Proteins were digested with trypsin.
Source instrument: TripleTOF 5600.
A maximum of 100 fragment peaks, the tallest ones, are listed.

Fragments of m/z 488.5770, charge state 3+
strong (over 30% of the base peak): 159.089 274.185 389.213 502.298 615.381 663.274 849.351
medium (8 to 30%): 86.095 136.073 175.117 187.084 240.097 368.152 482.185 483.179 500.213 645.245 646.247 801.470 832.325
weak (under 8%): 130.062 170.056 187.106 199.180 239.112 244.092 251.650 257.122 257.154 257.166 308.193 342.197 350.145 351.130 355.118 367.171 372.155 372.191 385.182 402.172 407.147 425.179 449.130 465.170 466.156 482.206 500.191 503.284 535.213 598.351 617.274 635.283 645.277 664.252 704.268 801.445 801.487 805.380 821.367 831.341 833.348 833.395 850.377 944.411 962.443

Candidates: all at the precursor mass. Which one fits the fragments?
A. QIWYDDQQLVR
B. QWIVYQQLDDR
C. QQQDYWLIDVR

QQQDYWLIDVR, labeled C.

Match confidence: 0.99
Peak annotations:
  274.185 y2
  502.298 y4
  615.381 y5
  389.213 y3
  663.274 b5
  159.089 immonium W
  849.351 b6
  483.179 b4-NH3
  86.095 immonium L/I
  240.097 b2-NH3
  646.247 b5-NH3
  368.152 b3-NH3
  801.470 y6
  832.325 b6-NH3
  500.213 b4
  136.073 immonium Y
  175.117 y1
  482.206 b4-H2O
  244.092 int(QD)
  257.122 b2
  962.443 b7
  831.341 b6-H2O
  239.112 b2-H2O
  251.650 y4++
  308.193 y5++
  535.213 int(QQDY)
  385.182 b3
  944.411 b7-H2O
  372.191 y3-NH3
  598.351 y5-NH3
  367.171 b3-H2O